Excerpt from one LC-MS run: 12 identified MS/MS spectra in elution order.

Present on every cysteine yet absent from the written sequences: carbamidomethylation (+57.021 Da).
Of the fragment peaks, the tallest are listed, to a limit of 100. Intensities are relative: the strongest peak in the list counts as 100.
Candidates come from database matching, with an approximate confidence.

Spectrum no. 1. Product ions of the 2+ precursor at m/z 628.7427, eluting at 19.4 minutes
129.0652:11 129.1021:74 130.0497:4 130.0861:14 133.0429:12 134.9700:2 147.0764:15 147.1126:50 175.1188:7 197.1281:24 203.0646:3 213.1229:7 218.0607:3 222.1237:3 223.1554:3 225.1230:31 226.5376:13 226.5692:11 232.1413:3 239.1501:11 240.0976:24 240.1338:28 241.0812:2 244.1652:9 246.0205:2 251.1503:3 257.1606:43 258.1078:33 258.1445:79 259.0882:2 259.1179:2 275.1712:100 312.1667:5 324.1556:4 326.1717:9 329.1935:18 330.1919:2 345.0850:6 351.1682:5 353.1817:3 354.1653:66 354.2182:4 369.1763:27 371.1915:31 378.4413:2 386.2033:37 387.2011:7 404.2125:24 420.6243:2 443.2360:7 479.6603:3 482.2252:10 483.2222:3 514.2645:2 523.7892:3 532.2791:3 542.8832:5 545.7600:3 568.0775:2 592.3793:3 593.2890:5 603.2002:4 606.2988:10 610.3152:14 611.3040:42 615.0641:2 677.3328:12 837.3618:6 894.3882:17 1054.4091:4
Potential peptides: {"DSCGCAYNPGR": "very likely, 90%"}
Peak identities: y1 = 175.1188, y2 = 232.1413, y3 = 329.1935, y4 = 443.2360, y5 = 606.2988, y6 = 677.3328, y7 = 837.3618, y8 = 894.3882, y9 = 1054.4091, b2 = 203.0646, y3-NH3 = 312.1667, b3-H2O = 345.0850, C(cam) immonium = 133.0429

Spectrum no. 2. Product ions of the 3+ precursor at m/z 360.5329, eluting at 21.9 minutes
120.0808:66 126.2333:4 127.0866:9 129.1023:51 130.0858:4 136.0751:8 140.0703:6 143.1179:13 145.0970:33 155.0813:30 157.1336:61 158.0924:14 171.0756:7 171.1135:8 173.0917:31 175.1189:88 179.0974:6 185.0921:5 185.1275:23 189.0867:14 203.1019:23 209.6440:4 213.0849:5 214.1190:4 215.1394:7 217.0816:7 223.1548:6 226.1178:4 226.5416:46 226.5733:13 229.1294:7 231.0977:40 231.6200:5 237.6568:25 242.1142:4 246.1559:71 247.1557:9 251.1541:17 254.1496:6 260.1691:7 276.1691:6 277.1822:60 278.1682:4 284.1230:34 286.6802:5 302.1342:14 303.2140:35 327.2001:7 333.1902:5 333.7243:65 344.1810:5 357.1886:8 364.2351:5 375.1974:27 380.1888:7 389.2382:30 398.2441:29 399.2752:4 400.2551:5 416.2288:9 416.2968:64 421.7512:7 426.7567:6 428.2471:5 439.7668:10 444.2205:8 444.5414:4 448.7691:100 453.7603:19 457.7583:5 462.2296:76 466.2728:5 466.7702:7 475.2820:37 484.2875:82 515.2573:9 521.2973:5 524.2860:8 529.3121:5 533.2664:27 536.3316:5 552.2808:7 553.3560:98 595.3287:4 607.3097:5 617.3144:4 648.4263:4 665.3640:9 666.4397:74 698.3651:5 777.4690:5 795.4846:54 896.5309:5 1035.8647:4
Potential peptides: {"FKGLTASEAR": "near certain, 99%"}
Peak identities: y1 = 175.1189, y2 = 246.1559, y3 = 375.1974, y4 = 462.2296, y4++ = 231.6200, y5 = 533.2664, b2 = 276.1691, b3 = 333.1902, y1-NH3 = 158.0924, y2-NH3 = 229.1294, y3-H2O = 357.1886, y3-H2O++ = 179.0974, y4-H2O = 444.2205, y5-H2O = 515.2573, y9-H2O++ = 457.7583, b5-H2O = 529.3121, internal KGLT = 400.2551, F immonium = 120.0808
Likely interfering peptide: IATELHLKR (3+, m/z 360.89): b2 = 185.1275, y2 = 303.2140, y3 = 416.2968, y4 = 553.3560, b6 = 665.3640, y5 = 666.4397, y6 = 795.4846, y7 = 896.5309

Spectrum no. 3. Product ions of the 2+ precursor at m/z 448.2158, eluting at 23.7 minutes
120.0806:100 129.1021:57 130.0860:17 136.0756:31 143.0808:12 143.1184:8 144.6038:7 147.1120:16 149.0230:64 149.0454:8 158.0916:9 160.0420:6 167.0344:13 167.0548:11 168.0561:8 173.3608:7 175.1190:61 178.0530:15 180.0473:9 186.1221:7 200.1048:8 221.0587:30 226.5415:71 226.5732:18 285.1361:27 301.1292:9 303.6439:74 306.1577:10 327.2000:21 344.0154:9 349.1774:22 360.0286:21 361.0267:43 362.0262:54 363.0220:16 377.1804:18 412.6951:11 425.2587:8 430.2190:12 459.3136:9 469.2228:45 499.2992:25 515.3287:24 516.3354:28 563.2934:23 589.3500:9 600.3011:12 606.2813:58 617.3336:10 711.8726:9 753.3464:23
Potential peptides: {"AAFHYMR": "near certain, 99%"}
Peak identities: y1 = 175.1190, y2 = 306.1577, y3 = 469.2228, y4 = 606.2813, y4++ = 303.6439, y5 = 753.3464, y5++ = 377.1804, y6++ = 412.6951, b2 = 143.0808, y1-NH3 = 158.0916, F immonium = 120.0806, Y immonium = 136.0756

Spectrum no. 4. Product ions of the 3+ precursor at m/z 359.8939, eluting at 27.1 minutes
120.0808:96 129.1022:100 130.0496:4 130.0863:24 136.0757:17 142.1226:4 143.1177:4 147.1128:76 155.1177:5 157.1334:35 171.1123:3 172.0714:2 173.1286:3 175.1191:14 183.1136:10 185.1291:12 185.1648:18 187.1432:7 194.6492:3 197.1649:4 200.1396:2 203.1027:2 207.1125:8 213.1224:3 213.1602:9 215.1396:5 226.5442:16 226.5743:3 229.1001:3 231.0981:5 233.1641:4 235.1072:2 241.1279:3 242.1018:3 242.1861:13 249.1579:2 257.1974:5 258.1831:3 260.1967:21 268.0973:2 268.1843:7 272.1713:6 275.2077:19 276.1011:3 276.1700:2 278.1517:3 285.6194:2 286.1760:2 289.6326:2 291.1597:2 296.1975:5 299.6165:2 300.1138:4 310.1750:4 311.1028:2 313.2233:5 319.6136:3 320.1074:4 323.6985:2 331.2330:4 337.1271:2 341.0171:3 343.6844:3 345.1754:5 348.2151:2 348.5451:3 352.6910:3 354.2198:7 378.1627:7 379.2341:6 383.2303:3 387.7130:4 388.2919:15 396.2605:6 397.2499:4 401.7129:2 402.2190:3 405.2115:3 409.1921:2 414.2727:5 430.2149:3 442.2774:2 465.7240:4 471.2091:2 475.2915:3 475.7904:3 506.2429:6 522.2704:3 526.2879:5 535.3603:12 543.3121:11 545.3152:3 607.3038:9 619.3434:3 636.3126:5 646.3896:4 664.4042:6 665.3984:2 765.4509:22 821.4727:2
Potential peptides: {"KAITEFLKK": "near certain, 99%"}
Peak identities: y1 = 147.1128, y2 = 275.2077, y3 = 388.2919, y3++ = 194.6492, y4 = 535.3603, y4++ = 268.1843, y5 = 664.4042, y6 = 765.4509, y6++ = 383.2303, y8++ = 475.2915, b2 = 200.1396, b3 = 313.2233, b4 = 414.2727, b5 = 543.3121, y1-H2O = 129.1022, y1-NH3 = 130.0863, y2-H2O = 257.1974, y2-NH3 = 258.1831, y5-H2O = 646.3896, y5-H2O++ = 323.6985, b2-NH3 = 183.1136, b3-NH3 = 296.1975, b4-H2O = 396.2605, b5-NH3 = 526.2879, p-NH3+++ = 354.2198, internal AI-CO = 157.1334, internal AI = 185.1291, internal IT-CO = 187.1432, internal TE-CO = 203.1027, internal IT = 215.1396, internal TE = 231.0981, internal LK = 242.1861, internal AIT = 286.1760, F immonium = 120.0808, y8++ isotope = 475.7904

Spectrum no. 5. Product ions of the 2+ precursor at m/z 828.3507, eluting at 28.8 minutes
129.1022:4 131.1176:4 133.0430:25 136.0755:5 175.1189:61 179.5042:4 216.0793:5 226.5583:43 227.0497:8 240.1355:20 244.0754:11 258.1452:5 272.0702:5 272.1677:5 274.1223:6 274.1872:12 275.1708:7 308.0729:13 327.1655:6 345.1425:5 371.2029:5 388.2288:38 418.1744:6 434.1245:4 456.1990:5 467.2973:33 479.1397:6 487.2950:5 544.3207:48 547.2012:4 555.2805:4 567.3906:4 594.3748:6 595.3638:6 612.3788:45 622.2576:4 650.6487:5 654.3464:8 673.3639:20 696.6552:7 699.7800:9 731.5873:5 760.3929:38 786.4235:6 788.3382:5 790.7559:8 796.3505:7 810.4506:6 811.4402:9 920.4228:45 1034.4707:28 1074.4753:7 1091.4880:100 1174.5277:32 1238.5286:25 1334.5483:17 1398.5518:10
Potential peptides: {"GSLCM[Oxidation]GNCSEGVNVR": "near certain, 99%"}
Peak identities: y1 = 175.1189, y2 = 274.1872, y3 = 388.2288, y4 = 487.2950, y5 = 544.3207, y6 = 673.3639, y7 = 760.3929, y8 = 920.4228, y9 = 1034.4707, y10 = 1091.4880, y11 = 1238.5286, y12 = 1398.5518, y12++ = 699.7800, b3 = 258.1452, b4 = 418.1744, y3-NH3 = 371.2029, y11-CH4SO = 1174.5277, y12-CH4SO = 1334.5483, b3-H2O = 240.1355, b5-H2O = 547.2012, p-CH4SO++ = 796.3505, internal LC = 274.1223, internal CM[Oxidation] = 308.0729, internal CM[Oxidation]GN = 479.1397, C(cam) immonium = 133.0430

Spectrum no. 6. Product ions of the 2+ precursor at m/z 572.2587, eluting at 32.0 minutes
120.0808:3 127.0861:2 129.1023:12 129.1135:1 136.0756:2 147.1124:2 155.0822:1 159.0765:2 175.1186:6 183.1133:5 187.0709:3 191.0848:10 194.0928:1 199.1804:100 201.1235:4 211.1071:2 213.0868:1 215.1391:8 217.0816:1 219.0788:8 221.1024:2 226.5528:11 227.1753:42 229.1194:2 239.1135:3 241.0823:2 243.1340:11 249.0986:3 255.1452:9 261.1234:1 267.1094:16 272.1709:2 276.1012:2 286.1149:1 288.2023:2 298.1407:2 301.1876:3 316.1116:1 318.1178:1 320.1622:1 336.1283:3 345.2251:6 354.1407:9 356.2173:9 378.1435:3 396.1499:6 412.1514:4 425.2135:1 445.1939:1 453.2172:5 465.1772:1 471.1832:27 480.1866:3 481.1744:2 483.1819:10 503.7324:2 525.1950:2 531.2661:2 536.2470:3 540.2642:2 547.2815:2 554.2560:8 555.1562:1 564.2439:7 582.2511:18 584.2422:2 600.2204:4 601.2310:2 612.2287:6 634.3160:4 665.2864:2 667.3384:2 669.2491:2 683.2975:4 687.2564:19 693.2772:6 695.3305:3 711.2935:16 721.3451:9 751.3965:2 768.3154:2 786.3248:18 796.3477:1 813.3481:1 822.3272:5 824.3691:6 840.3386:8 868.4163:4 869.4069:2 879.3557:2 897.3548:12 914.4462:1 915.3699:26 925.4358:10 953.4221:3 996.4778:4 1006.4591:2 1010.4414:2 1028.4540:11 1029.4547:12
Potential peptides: {"M[Oxidation]AGFSSSDGLR": "very likely, 90%"}
Peak identities: y1 = 175.1186, y2 = 288.2023, y3 = 345.2251, y5 = 547.2815, y6 = 634.3160, y7 = 721.3451, y8 = 868.4163, y9 = 925.4358, y10 = 996.4778, b2 = 219.0788, b3 = 276.1012, b2-CH4SO = 155.0822, a2 = 191.0848, F immonium = 120.0808, R immonium = 129.1135

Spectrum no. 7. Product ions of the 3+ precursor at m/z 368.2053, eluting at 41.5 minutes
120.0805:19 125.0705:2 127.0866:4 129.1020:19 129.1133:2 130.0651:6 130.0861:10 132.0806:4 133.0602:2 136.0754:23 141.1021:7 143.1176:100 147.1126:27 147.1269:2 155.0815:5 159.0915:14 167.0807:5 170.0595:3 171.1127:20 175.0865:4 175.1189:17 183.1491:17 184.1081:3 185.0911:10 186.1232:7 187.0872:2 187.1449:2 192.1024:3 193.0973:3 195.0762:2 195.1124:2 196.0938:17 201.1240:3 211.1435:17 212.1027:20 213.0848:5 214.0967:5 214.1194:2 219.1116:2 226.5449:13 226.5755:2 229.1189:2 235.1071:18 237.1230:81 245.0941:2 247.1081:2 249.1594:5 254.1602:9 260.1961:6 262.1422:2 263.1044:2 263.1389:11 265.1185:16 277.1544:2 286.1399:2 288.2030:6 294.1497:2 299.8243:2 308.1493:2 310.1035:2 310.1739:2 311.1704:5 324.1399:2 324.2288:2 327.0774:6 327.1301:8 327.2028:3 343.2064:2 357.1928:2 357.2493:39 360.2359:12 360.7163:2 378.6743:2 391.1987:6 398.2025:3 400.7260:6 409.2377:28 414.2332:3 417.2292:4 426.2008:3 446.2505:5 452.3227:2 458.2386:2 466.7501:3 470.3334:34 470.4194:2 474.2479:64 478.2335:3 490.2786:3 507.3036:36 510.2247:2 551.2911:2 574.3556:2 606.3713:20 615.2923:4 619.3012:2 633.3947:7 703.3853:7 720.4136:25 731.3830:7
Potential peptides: {"GLDPNVFGKR": "near certain, 99%"}
Peak identities: y1 = 175.1189, y3 = 360.2359, y4 = 507.3036, y5 = 606.3713, y6 = 720.4136, y7++ = 409.2377, y8++ = 466.7501, b2 = 171.1127, b3 = 286.1399, y3-NH3 = 343.2064, y4-NH3 = 490.2786, y6-NH3 = 703.3853, y7-NH3++ = 400.7260, y8-NH3++ = 458.2386, a2 = 143.1176, internal PNV = 311.1704, internal DPN = 327.1301, internal DPNV = 426.2008, F immonium = 120.0805, R immonium = 129.1133

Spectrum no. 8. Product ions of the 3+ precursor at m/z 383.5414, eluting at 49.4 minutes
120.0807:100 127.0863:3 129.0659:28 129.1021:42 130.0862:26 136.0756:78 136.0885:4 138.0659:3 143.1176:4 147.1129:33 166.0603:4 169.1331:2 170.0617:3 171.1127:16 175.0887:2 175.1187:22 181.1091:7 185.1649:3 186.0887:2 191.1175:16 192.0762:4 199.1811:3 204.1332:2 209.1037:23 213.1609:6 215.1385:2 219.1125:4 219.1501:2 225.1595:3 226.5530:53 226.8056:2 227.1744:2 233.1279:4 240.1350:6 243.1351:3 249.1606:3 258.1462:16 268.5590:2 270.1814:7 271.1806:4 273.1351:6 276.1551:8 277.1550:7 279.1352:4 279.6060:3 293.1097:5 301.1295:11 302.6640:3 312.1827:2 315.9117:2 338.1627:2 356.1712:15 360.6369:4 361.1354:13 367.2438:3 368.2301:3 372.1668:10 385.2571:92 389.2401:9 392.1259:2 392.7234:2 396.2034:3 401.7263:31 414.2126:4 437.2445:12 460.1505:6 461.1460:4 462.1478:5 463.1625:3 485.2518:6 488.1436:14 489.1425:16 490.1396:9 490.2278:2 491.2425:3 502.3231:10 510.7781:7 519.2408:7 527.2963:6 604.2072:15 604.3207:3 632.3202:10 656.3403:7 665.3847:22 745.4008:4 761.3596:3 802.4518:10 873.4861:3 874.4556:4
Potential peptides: {"GAFAHYLLEK": "near certain, 99%"}
Peak identities: y1 = 147.1129, y2 = 276.1551, y3 = 389.2401, y4 = 502.3231, y5 = 665.3847, y6 = 802.4518, y6++ = 401.7263, y7 = 873.4861, y7++ = 437.2445, y8++ = 510.7781, b2 = 129.0659, y1-H2O = 129.1021, y1-NH3 = 130.0862, y2-H2O = 258.1462, y6-H2O++ = 392.7234, internal AH-CO = 181.1091, internal AF-CO = 191.1175, internal LL-CO = 199.1811, internal AH = 209.1037, internal LE-CO = 215.1385, internal AF = 219.1125, internal LL = 227.1744, internal LE = 243.1351, internal YL-CO = 249.1606, internal HY-CO = 273.1351, internal YL = 277.1550, internal HY = 301.1295, internal FAH = 356.1712, internal AHY = 372.1668, internal HYL = 414.2126, internal AHYL = 485.2518, internal HYLL = 527.2963, F immonium = 120.0807, Y immonium = 136.0756

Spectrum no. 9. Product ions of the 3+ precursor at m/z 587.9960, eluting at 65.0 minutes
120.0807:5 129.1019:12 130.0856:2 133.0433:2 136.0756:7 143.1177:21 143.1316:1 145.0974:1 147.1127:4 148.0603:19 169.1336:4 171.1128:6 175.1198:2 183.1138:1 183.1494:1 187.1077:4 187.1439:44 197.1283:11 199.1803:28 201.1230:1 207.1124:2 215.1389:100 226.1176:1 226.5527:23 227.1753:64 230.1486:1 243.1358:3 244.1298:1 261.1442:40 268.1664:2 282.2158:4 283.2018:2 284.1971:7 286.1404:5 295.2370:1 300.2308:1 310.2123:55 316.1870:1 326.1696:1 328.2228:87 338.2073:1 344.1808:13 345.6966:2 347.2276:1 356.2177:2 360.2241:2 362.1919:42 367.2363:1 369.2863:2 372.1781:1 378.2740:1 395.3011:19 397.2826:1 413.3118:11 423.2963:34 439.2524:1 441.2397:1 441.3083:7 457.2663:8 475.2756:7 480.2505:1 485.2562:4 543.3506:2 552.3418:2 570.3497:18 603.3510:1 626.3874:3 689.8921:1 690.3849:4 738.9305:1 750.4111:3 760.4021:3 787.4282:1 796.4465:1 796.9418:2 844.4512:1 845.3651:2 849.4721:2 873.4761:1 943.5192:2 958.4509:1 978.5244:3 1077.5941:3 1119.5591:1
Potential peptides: {"GIDVATKVEVYNIVNK": "very likely, 90%"}
Peak identities: y1 = 147.1127, y3 = 360.2241, y6 = 750.4111, y7 = 849.4721, y8 = 978.5244, y9 = 1077.5941, y10++ = 603.3510, y13++ = 738.9305, y14++ = 796.4465, b2 = 171.1128, b3 = 286.1404, y1-H2O = 129.1019, y1-NH3 = 130.0856, y2-NH3 = 244.1298, y14-H2O++ = 787.4282, a2 = 143.1177, Y immonium = 136.0756, y14++ isotope = 796.9418

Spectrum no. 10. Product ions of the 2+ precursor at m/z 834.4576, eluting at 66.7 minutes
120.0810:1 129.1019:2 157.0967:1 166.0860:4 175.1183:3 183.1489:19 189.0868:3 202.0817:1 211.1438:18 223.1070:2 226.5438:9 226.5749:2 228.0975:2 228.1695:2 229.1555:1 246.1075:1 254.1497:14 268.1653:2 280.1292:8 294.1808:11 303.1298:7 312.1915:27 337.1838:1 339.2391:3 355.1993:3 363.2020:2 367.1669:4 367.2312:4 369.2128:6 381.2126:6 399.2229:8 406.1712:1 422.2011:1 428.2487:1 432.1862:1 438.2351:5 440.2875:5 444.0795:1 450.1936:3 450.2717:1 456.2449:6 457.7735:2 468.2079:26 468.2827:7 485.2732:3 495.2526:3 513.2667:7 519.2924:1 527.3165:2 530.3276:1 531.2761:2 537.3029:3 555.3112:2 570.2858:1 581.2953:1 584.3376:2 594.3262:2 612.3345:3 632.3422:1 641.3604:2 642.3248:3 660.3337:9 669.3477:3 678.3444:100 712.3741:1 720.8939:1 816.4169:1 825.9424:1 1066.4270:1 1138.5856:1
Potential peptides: {"LNPTVNDRLDEILR": "very likely, 90%"}
Peak identities: y1 = 175.1183, y4 = 530.3276, y7++ = 457.7735, y12++ = 720.8939, b10 = 1138.5856, y12-NH3++ = 712.3741, p-NH3++ = 825.9424

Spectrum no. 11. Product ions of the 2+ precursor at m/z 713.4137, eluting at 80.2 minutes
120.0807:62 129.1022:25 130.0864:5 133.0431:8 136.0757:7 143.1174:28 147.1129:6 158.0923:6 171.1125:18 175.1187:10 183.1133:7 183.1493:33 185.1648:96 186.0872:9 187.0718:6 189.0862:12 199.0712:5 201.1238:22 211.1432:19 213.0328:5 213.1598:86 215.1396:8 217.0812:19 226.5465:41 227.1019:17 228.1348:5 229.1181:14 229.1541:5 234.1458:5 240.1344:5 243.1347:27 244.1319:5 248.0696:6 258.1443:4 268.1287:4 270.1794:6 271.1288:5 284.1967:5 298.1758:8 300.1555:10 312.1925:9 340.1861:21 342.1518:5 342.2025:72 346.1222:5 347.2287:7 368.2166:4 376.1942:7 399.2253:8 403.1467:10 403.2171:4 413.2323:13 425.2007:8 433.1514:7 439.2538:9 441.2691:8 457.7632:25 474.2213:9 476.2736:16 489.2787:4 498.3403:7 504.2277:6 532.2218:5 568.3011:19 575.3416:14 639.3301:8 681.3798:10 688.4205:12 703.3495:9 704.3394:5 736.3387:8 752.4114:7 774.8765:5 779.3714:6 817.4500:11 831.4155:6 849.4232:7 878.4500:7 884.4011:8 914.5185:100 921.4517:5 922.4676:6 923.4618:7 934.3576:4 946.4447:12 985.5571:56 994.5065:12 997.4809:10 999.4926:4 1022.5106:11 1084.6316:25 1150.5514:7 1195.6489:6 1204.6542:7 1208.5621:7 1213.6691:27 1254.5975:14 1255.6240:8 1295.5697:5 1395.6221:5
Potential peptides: {"VLEVAPEIVELSK": "near certain, 99%"}
Peak identities: y1 = 147.1129, y2 = 234.1458, y3 = 347.2287, y4 = 476.2736, y5 = 575.3416, y6 = 688.4205, y8 = 914.5185, y8++ = 457.7632, y9 = 985.5571, y10 = 1084.6316, y11 = 1213.6691, b2 = 213.1598, b3 = 342.2025, b4 = 441.2691, y1-H2O = 129.1022, y1-NH3 = 130.0864, y11-H2O = 1195.6489, a2 = 185.1648, internal EVA = 300.1555, internal PEI = 340.1861, internal PEIV = 439.2538, internal PEIVE = 568.3011, internal PEIVEL = 681.3798

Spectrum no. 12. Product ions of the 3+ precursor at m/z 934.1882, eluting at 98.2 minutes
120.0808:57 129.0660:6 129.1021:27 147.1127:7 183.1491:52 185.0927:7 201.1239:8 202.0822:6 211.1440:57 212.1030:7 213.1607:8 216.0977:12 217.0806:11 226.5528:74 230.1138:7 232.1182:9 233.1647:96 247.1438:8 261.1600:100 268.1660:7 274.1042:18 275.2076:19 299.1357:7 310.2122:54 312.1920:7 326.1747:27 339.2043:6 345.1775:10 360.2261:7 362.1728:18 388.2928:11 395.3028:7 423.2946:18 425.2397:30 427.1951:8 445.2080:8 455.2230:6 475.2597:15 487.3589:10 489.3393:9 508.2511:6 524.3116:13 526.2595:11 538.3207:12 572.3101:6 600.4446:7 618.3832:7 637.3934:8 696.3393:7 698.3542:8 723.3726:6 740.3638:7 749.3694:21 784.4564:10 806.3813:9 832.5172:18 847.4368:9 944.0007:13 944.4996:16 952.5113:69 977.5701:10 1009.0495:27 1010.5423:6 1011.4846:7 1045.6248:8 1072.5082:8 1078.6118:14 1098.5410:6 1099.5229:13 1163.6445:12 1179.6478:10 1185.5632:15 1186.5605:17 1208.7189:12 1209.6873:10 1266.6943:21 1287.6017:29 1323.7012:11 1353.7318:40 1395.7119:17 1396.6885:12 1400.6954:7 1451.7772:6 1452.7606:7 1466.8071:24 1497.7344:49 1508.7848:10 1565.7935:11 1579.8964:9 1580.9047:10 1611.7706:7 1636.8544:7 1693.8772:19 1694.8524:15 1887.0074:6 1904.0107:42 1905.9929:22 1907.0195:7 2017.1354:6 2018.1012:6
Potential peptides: {"IFVDPLVLPIGANQDYNVTLETIKK": "near certain, 99%"}
Peak identities: y1 = 147.1127, y2 = 275.2076, y3 = 388.2928, y4 = 489.3393, y5 = 618.3832, y7 = 832.5172, y9 = 1045.6248, y11 = 1323.7012, y12 = 1451.7772, y13 = 1565.7935, y14 = 1636.8544, y15 = 1693.8772, y15++ = 847.4368, y17 = 1904.0107, y17++ = 952.5113, y18++ = 1009.0495, y21++ = 1163.6445, b2 = 261.1600, b3 = 360.2261, b4 = 475.2597, b5 = 572.3101, b7 = 784.4564, y1-H2O = 129.1021, y17-NH3 = 1887.0074, y17-NH3++ = 944.0007, a2 = 233.1647, internal PIG = 268.1660, internal PLV = 310.2122, internal PIGA = 339.2043, internal FVD = 362.1728, internal PLVL = 423.2946, internal VDPL = 425.2397, F immonium = 120.0808, y17-NH3++ isotope = 944.4996

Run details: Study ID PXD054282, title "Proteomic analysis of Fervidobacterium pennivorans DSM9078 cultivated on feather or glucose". The sample originates from Fervidobacterium pennivorans DSM 9078. Sample conditions: strain: DSM 9078; genome: CP003260. Cleaved with trypsin. Mass spectrometer used: Orbitrap Exploris 480.